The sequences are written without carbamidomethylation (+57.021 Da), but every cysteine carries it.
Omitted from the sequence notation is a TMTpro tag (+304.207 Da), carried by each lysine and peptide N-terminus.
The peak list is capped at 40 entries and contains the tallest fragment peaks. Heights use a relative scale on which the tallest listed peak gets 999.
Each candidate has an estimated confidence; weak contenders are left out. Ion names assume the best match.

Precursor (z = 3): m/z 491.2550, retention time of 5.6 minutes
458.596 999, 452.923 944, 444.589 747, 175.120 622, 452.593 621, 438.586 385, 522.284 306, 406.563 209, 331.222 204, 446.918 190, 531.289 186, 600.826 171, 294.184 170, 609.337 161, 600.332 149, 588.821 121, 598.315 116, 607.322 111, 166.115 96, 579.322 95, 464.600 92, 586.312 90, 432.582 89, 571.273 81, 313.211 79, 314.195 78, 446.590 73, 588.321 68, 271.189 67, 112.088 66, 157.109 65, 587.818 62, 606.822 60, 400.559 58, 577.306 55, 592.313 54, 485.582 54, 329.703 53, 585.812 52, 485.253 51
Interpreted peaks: [(175.12, "y1 +R"), (331.22, "y2 +R"), (166.12, "y2++"), (485.25, "b7++"), (571.27, "b9++ +GD"), (157.11, "y1-H2O"), (313.21, "y2-H2O"), (314.20, "y2-NH3"), (294.18, "b3-H3PO4++"), (329.70, "b4-H3PO4++"), (522.28, "b9-H3PO4++"), (600.33, "b10-H3PO4++"), (458.60, "prec-H3PO4+++"), (485.58, "prec-NH3+++"), (112.09, "imm(R-NH3)")]
Candidate peptides: {"RGS[Phospho]AGGVGDRR": "99%"}
Elemental formula: C49[13C]7H100N21[15N]2O21P; Error: +3.7 ppm; Backbone bonds with an ion: 3 of 10; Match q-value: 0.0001; Organism: Mus musculus; Order not shown by the fragments: R1-V7, G8-D9

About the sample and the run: This one is from Mus musculus. Recorded for this sample: strain: C57BL/6J; material: substantia nigra; extract: phosphopeptide enrichment (Fe-NTA); method: TMTpro multiplex, Orbitrap LC-MS/MS; mixed conditions: alpha-synuclein monomer or preformed fibril injection, normoxia (21% oxygen) or hypoxia (11% oxygen). Enzymatic digestion was performed using trypsin. The peptide ions were fragmented by HCD.